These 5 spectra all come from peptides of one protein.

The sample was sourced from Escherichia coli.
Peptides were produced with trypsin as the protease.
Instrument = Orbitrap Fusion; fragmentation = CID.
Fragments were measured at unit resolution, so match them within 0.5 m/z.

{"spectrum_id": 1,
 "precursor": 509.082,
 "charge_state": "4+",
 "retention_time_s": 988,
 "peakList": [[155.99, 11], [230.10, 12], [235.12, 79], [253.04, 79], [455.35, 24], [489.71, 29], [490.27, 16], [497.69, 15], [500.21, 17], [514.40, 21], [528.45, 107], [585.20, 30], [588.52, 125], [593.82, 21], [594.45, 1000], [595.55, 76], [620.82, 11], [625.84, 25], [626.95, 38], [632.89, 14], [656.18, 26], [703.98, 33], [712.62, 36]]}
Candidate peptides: {"[+229.1629]-GQVLAK[+229.1629]PGTIK[+229.1629]PH": "99%"}
Annotated peaks:
b11+++	594.45
b11-H2O+++	588.52
b6++	528.45
y2-H2O	235.12
y2	253.04
b10++	712.62
y7++	489.71
b9++	656.18
b3	514.40
y1	155.99

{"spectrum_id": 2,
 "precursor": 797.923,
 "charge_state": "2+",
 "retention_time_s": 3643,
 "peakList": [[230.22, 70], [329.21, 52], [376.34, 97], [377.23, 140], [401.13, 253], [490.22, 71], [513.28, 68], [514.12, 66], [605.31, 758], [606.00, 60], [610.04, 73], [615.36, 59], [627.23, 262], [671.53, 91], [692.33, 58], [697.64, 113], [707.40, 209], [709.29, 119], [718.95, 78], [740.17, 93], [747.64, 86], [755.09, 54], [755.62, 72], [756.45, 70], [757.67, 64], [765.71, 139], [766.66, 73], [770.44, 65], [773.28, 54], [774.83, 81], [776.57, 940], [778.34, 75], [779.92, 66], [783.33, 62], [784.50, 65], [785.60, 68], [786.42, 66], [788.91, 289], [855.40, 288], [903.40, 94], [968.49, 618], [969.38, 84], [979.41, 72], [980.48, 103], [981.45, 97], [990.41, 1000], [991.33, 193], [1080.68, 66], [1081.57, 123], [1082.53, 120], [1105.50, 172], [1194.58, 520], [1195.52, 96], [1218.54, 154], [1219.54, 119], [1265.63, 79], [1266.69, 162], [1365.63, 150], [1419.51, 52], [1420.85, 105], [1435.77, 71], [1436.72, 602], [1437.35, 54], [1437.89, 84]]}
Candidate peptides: {"[+229.1629]-FLDSYIPEPER": "99%"}
Annotated peaks:
y8	990.41
b3	605.31
b6	968.49
b8	1194.58
prec-H2O++	788.91
b5	855.40
y5	627.23
y3	401.13
y8 isotope	991.33
y9	1105.50
y10	1218.54
b1	377.23
y10 isotope	1219.54
b8 isotope	1195.52
y7	903.40
b6 isotope	969.38
b2	490.22
y4-NH3	513.28
b4	692.33

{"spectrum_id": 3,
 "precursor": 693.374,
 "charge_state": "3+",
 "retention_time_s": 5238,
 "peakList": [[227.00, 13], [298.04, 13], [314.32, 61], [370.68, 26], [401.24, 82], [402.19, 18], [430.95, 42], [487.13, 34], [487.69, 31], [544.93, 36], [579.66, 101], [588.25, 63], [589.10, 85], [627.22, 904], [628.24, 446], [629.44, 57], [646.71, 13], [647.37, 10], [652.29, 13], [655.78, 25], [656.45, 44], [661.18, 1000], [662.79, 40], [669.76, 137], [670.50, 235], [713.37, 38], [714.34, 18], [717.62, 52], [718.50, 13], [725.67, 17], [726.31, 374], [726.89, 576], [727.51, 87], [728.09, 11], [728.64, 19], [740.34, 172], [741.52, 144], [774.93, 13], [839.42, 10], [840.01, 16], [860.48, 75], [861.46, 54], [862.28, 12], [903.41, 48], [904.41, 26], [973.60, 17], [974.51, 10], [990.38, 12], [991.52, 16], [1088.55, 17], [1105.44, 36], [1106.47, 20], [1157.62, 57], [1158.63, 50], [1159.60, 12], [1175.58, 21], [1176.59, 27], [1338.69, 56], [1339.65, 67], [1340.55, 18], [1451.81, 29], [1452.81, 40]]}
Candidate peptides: {"[+229.1629]-LELAGFLDSYIPEPER": "99%"}
Annotated peaks:
b10-H2O++	661.18
y5	627.22
b11++	726.89
y5 isotope	628.24
y6	740.34
b10++	669.76
b9-H2O++ or b9-NH3++	579.66
y3	401.24
b6	860.48
b9++	588.25
y5++	314.32
b9-H2O	1157.62
b10	1338.69
b9-H2O isotope	1158.63
y7	903.41
b4	656.45
b5	713.37
y9	1105.44
b11	1451.81
y6++	370.68
y7 isotope	904.41
b9	1175.58
y9 isotope	1106.47
y3 isotope	402.19
b5 isotope	714.34
b8	1088.55
b7	973.60
b7 isotope	974.51

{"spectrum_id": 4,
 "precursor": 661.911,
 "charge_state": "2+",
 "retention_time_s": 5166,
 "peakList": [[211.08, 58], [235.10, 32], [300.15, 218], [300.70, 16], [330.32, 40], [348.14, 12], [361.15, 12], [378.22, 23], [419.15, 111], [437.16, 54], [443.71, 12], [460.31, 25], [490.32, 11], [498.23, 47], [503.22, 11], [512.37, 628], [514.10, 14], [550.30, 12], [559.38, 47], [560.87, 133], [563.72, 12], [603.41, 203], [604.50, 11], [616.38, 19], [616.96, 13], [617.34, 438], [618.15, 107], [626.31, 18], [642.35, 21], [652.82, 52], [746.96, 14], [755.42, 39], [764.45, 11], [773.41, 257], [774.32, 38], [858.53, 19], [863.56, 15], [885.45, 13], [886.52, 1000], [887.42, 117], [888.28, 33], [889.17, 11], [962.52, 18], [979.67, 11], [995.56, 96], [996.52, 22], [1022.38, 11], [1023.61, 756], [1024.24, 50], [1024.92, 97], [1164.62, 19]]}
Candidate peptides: {"[+229.1629]-MVVTLIHPIA": "99%"}
Annotated peaks:
b6	886.52
b7	1023.61
b7++	512.37
b9++	617.34
b5	773.41
y3	300.15
b8++	560.87
b6 isotope	887.42
y4-H2O	419.15
a7	995.56
y4	437.16
prec-H2O++	652.82
b3	559.38
b5-H2O	755.42
b5 isotope	774.32
b2	460.31
b4-H2O	642.35

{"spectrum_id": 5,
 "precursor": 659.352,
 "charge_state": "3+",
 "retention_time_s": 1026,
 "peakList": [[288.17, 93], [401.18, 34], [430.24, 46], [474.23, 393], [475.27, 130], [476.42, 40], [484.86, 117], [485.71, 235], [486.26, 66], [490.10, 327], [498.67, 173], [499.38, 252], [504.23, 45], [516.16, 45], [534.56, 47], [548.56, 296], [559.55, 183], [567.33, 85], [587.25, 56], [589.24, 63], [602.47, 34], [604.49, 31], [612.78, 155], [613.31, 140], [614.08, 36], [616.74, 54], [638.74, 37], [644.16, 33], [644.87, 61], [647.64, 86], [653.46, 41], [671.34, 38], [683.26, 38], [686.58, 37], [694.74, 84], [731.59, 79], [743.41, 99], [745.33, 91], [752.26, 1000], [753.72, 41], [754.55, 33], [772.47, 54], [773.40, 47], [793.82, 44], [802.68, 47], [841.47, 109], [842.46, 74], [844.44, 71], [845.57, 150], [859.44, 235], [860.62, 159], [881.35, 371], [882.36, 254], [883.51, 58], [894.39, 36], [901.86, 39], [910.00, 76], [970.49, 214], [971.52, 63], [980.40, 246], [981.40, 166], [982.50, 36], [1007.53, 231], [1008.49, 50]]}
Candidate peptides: {"[+229.1629]-ITINTSHVEYDTPTR": "99%"}
Annotated peaks:
y6	752.26
y4	474.23
y7	881.35
b8++	548.56
y7 isotope	882.36
y8	980.40
b6	859.44
y9++	559.55
b7++	498.67
y8 isotope	981.40
b6 isotope	860.62
b9++	612.78
y4 isotope	475.27
b6-H2O	841.47
b10++	694.74
y5	589.24
b5	772.47
b4	671.34

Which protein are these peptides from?
Elongation factor Tu (tufA, P0A6N3).

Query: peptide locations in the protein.
ITINTSHVEYDTPTR (61-75), LELAGFLDSYIPEPER (190-205), FLDSYIPEPER (195-205), GQVLAKPGTIKPH (290-302), MVVTLIHPIA (359-368).

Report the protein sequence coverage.
54 out of 394 residues (14%).